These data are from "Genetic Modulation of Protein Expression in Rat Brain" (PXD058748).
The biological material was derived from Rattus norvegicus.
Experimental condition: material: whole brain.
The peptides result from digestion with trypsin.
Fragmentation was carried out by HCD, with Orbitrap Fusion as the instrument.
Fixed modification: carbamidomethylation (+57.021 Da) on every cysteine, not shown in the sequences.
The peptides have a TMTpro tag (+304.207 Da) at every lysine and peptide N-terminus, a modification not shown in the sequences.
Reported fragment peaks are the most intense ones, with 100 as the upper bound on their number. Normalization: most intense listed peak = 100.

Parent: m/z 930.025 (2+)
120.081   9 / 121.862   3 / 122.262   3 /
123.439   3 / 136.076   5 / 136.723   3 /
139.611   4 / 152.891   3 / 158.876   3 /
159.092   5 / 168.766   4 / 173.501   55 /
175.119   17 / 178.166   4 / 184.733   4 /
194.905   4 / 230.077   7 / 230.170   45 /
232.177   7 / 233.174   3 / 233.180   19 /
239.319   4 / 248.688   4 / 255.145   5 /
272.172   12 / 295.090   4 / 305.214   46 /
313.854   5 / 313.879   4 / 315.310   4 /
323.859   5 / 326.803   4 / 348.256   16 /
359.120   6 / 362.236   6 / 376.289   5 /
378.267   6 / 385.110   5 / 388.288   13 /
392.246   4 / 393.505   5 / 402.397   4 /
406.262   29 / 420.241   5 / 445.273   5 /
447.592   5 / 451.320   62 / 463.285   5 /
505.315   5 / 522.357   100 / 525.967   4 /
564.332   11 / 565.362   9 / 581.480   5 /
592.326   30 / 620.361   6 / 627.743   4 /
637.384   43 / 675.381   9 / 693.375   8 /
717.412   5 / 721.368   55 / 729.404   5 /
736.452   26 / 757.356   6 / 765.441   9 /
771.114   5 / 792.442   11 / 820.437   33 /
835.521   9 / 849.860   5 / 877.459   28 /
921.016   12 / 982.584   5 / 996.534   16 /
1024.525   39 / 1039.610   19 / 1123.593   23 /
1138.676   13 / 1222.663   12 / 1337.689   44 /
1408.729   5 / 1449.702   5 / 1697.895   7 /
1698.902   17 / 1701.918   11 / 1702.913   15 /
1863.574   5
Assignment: TGEEVGFVVDAK
Certainty: secure
Competing matches: none
Elemental formula: C71[13C]14H137N15[15N]4O26
Monoisotopic mass: 1858.0333 Da
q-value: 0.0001
Protein: Filamin B (Flnb, A0A0G2JXT8)
Residues: 1630-1641
Order taken from the database: none
Peak assignments: imm. F (120.08), intact tag (305.21), a1 (378.27), b1 (406.26), b2-H2O (445.27), y1 (451.32), b2 (463.29), y2 (522.36), a3 (564.33), b3 (592.33), y3-NH3 (620.36), y3 (637.38), a4 (693.38), b4 (721.37), y4 (736.45), a5 (792.44), b5 (820.44), y5 (835.52), b6 (877.46), parent-H2O^2+ (921.02), y6 (982.58), a7 (996.53), b7 (1024.53), y7 (1039.61), b8 (1123.59), y8 (1138.68), b9 (1222.66), b10 (1337.69), b11 (1408.73)